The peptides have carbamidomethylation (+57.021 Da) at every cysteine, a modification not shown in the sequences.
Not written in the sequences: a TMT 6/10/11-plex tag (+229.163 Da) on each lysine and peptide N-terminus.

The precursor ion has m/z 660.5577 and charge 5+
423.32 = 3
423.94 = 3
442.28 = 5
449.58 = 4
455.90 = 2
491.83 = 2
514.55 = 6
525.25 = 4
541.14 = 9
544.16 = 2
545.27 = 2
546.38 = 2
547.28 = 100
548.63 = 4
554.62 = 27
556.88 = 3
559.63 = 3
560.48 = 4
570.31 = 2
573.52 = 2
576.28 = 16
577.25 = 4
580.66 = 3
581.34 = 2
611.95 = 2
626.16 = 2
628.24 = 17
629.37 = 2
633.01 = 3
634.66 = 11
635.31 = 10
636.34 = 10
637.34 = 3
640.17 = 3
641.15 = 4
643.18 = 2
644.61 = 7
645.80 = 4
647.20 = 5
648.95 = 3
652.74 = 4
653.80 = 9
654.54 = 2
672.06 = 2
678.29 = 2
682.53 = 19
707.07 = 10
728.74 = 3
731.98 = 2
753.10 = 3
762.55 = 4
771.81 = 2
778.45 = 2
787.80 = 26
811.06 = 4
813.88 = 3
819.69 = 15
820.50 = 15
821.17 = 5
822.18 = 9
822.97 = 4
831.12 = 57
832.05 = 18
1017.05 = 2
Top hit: DKTESVTSGPLSPEGS(ph)PSKSPSK
ID confidence: tentative, 55%
Other possibilities: DKTESVTSGPLSPEGSPSKS(ph)PSK (speculative, 25%); DKTESVTSGPLSPEGSPS(ph)KSPSK (speculative, 10%)
Fragment annotation for the leading candidate: 547.28 y11^3; 576.28 y12^3; 653.80 b8^2; 682.53 b9^2; 707.07 y9^2; 787.80 b11^2; 819.69 y11^2; 822.18 b12-18^2; 831.12 b12^2

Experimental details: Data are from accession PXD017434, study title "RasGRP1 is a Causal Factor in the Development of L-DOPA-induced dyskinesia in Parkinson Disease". The sample material stems from Mus musculus. Recorded for this sample: material: striatum; treatment: L-DOPA; extract: phosphopeptide enrichment (Fe-NTA). The digest was prepared with trypsin. Instrument = Orbitrap Fusion; fragmentation = CID. MS2 resolution: low (0.5 m/z tolerance).